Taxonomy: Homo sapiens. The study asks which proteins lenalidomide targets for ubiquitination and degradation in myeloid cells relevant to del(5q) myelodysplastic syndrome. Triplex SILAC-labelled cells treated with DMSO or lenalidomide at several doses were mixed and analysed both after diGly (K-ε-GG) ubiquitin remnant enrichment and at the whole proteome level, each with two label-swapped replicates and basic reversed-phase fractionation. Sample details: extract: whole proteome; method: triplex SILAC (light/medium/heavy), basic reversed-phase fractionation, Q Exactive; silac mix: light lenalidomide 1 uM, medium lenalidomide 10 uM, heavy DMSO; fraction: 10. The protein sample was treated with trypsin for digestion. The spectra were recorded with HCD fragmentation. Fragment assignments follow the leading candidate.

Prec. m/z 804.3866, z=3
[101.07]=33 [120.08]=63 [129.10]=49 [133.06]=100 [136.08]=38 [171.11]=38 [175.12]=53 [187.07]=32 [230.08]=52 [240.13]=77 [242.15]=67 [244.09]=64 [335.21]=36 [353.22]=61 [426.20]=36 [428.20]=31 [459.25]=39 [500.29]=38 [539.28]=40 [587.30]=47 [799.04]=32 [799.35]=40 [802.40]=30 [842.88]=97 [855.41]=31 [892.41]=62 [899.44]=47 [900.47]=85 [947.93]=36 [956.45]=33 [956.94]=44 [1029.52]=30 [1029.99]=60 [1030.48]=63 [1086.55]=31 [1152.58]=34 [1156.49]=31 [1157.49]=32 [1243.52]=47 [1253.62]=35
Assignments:
101.07  Q immonium
120.08  F immonium
171.11  internal VA
175.12  y1
187.07  internal GE
240.13  b2
335.21  b3-H2O
353.22  b3
428.20  y6++
459.25  y3
500.29  b4
587.30  y4
842.88  y14++
855.41  y6
892.41  y15++
947.93  y16-NH3++
956.45  y16++
1156.49  y9
1157.49  y9 iso1
1243.52  y10
Peptide candidates:
1. [Gln->pyro-Glu]-QKIFQVAQELSGEDMHQFHR 99%
Matched intensity: 48% | Cleavages seen: 11 of 19 | Source protein: Translin-associated protein X (TSNAX, Q99598) | Location: 99-118 | Protein's organism: Homo sapiens | Precursor neutral mass: 2410.138 Da